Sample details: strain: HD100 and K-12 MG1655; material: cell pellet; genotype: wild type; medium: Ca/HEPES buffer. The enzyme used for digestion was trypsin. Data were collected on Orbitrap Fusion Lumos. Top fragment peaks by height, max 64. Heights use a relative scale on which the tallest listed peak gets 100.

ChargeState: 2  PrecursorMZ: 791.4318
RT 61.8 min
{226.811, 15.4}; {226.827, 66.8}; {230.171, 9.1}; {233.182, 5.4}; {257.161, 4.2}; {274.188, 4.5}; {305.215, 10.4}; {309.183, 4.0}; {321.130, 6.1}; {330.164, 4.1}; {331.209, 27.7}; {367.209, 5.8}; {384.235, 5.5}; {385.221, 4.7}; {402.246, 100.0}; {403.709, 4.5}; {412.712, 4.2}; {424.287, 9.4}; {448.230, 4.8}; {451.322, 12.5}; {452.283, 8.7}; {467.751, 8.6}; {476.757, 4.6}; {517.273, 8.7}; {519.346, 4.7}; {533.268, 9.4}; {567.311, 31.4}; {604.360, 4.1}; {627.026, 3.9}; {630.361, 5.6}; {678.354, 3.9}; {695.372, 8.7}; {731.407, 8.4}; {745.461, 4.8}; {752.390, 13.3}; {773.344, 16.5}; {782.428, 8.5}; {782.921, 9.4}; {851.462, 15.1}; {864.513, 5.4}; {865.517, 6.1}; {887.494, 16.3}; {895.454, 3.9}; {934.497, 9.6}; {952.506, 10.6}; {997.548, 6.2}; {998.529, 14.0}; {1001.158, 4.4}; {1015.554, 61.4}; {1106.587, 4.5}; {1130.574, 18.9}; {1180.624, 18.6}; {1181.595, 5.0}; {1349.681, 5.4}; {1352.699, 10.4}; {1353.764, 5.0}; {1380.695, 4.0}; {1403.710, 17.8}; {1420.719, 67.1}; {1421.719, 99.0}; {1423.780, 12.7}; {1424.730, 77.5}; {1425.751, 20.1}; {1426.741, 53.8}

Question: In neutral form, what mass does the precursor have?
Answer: Applying (m/z − 1.00728) × 2 yields 1580.849 Da.

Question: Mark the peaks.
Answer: 402.246 [y3+], 1015.554 [y9+], 567.311 [b2+], 1130.574 [y10+], 1180.624 [b8+], 887.494 [y8+], 851.462 [b5+], 998.529 [y9-NH3+], 752.390 [b4+], 952.506 [b6+], 305.215 [whole tag], 934.497 [b6-H2O+], 424.287 [a1+], 782.921 [precursor-NH3++], 695.372 [b3+], 452.283 [b1+], 517.273 [y4+], 782.428 [precursor-H2O++], 731.407 [y6+], 997.548 [y9-H2O+], 630.361 [y5+], 384.235 [y3-H2O+], 385.221 [y3-NH3+], 274.188 [y2+], 257.161 [y2-NH3+], 330.164 [internal-TID]

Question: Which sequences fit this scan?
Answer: {"[+304.2071]-FDQGVTIDQVR": "high"}

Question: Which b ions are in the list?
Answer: b1, b2, b3, b4, b5, b6 and b8.

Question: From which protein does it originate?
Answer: Protein-export membrane protein SecF (secF, Q6MKZ3), residues 57 to 67.

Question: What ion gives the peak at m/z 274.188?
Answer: You are looking at y2+ at m/z 274.188, which corresponds to the last 2 residues (VR), charge 1+.

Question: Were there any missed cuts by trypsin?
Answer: Count: 0.